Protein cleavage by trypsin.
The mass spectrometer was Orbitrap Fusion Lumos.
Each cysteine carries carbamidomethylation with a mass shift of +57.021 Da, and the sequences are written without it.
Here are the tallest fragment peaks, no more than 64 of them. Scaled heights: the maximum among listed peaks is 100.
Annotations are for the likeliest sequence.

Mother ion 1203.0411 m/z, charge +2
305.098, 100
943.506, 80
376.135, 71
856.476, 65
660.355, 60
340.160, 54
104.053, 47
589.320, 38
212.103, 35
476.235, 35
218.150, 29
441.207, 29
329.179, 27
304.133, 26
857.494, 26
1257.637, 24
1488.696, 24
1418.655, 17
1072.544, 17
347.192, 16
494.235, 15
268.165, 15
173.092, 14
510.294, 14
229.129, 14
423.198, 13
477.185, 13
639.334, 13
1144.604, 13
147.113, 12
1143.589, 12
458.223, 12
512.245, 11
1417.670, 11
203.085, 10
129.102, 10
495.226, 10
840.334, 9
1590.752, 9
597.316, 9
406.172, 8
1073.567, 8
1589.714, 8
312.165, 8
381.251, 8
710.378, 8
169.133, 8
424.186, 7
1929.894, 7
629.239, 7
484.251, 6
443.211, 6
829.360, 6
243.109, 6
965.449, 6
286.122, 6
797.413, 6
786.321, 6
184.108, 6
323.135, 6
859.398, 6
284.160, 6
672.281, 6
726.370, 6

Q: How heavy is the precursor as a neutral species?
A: 2404.068 Da. Working: subtract the proton mass 1.00728 from the m/z, then multiply by 2.

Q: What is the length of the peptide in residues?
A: 22 residues.

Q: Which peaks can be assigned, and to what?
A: 305.10 [b2+], 943.51 [y9+], 376.14 [b3+], 856.48 [y8+], 660.36 [y6+], 340.16 [PNQ internal], 104.05 [imm. M], 589.32 [y5+], 212.10 [PN internal], 476.24 [y4+], 218.15 [y2+], 441.21 [TPNQ internal], 329.18 [y3-H2O+], 304.13 [MAT internal], 1257.64 [y12+], 1488.70 [y14+], 1072.54 [y10+], 347.19 [y3+], 268.17 [PVA internal], 173.09 [AT internal], 510.29 [PVALE internal], 477.19 [b4+], 639.33 [PVALEE internal], 147.11 [y1+], 1143.59 [y11+], 458.22 [y4-H2O+], 512.25 [PNQTA internal], 1417.67 [y13+], 203.09 [MA internal], 129.10 [y1-H2O+], 381.25 [PVAL internal], 443.21 [ALEE internal], 243.11 [NQ internal], 286.12 [MAT-H2O internal], 184.11 [PN-CO internal], 859.40 [y16++], 284.16 [SPV internal], 672.28 [PNQTAC internal]

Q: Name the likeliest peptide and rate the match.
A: {"[+42.0106]-MMATPNQTACNAESPVALEEAK": "firm, 99%"}